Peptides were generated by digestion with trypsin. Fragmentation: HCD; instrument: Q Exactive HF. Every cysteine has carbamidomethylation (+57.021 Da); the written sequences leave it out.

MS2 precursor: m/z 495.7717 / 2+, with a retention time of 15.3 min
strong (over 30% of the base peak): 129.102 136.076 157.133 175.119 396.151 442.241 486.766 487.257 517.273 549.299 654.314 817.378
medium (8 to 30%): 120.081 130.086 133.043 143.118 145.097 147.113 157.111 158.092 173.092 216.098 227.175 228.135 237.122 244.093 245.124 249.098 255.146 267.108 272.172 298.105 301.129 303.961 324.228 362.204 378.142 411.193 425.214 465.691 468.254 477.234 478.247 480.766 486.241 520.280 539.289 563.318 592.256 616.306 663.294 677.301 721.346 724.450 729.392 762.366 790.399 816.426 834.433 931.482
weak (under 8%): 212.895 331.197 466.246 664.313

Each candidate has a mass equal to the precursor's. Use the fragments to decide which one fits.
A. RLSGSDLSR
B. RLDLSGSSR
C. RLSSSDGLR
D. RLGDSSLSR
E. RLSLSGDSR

The answer is RLGDSSLSR, option D. Totals of matched b and y ions: 6 for A, 5 for B, 4 for C, 8 for D and 5 for E.

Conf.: very strong, 99%
Matched peaks:
y1: 175.119
y5: 549.299
y7: 721.346
y8: 834.433
b4: 442.241
b6: 616.306
b7: 729.392
b8: 816.426
y1-NH3: 158.092
y2-NH3: 245.124
b4-NH3: 425.214
precursor-H2O++: 486.766
precursor-NH3++: 487.257